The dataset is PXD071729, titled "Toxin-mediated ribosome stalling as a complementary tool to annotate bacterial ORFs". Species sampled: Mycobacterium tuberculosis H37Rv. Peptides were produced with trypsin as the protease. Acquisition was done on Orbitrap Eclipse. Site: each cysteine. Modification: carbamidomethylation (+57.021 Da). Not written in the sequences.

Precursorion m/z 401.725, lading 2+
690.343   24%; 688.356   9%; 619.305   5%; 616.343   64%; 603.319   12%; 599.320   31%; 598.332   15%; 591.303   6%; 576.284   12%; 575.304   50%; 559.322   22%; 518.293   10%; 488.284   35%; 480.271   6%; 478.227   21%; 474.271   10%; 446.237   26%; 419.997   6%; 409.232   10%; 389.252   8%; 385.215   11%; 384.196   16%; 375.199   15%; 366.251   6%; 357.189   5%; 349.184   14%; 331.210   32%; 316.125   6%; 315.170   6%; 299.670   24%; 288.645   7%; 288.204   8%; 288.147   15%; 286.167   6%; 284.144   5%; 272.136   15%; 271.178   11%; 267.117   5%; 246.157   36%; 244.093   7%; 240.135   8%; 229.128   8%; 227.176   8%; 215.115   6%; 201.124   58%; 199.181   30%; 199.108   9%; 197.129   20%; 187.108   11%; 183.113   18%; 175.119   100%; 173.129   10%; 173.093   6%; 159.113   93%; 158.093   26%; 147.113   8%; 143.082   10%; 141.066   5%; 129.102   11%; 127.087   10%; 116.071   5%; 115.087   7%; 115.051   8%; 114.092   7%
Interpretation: SVQLEAR [75%]; or TVGGAELR [15%]
Different peptides fit this precursor.
Measured neutral mass: 801.435 Da
Peak assignments, taking the likeliest candidate:
- 158.093: y1-NH3
- 159.113: a2
- 175.119: y1
- 187.108: b2
- 229.128: y2-NH3
- 246.157: y2
- 299.670: y5-H2O²⁺
- 315.170: b3
- 357.189: y3-H2O
- 375.199: y3
- 488.284: y4
- 598.332: y5-H2O
- 599.320: y5-NH3
- 616.343: y5